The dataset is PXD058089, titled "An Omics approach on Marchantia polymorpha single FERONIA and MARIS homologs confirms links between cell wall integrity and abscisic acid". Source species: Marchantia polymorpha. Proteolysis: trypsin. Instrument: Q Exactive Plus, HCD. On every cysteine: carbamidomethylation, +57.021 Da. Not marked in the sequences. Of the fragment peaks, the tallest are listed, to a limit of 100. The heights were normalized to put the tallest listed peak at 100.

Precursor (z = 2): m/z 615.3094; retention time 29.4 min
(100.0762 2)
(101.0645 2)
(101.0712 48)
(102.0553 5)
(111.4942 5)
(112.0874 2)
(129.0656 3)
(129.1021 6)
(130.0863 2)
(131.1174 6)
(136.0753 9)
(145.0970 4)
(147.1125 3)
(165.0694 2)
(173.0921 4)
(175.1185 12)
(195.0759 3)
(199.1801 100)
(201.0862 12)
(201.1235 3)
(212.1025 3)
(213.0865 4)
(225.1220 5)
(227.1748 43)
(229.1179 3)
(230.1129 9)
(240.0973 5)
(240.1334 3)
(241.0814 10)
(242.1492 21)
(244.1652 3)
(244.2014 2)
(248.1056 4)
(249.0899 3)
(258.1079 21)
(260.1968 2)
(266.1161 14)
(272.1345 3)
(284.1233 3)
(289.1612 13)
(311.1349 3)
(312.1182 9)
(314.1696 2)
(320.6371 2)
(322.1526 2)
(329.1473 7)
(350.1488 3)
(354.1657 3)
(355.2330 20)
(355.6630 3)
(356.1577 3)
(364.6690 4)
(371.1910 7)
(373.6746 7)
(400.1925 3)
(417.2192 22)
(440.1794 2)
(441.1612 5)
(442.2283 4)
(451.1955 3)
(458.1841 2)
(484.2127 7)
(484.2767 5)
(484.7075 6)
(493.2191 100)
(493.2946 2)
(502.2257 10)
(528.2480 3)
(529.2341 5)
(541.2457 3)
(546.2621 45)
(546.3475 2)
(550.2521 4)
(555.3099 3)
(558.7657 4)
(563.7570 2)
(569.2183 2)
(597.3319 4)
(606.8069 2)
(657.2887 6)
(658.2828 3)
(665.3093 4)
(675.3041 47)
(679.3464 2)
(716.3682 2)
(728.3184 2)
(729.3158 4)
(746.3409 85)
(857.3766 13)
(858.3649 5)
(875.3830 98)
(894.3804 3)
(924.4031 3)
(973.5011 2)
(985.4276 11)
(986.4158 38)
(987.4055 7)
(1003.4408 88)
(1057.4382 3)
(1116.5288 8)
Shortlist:
- LLQEAEEQNR (confidence 99%)
Calculated mass: 1228.6048 Da; Mass error: -0.4 ppm; Bonds covered: 9 of 9; Source protein: DUF7725 domain-containing protein (AXG93_3986s1230, A0A176VQF2); Species: Marchantia polymorpha; Neutral mass: 1228.604 Da; Order taken from the database: none
Peak assignments: 101.0712 imm. Q | 102.0553 imm. E | 112.0874 imm. R-NH3 | 173.0921 internal-EA-CO | 175.1185 y1 | 199.1801 a2 | 201.0862 internal-EA | 227.1748 b2 | 230.1129 internal-QE-CO | 240.0973 internal-QE-H2O | 242.1492 internal-LQ | 258.1079 internal-QE | 272.1345 y2-NH3 | 289.1612 y2 | 329.1473 y5-H2O++ | 355.2330 b3 | 364.6690 y6-H2O++ | 371.1910 internal-LQE | 373.6746 y6++ | 400.1925 y3-NH3 | 417.2192 y3 | 442.2283 internal-LQEA | 458.1841 internal-QEAE | 484.2767 b4 | 493.2191 y8-H2O++ | 502.2257 y8++ | 528.2480 y4-H2O | 529.2341 y4-NH3 | 546.2621 y4 | 550.2521 y9-NH3++ | 555.3099 b5 | 558.7657 y9++ | 657.2887 y5-H2O | 658.2828 y5-NH3 | 675.3041 y5 | 729.3158 y6-NH3 | 746.3409 y6 | 857.3766 y7-H2O | 858.3649 y7-NH3 | 875.3830 y7 | 985.4276 y8-H2O | 986.4158 y8-NH3 | 1003.4408 y8 | 1116.5288 y9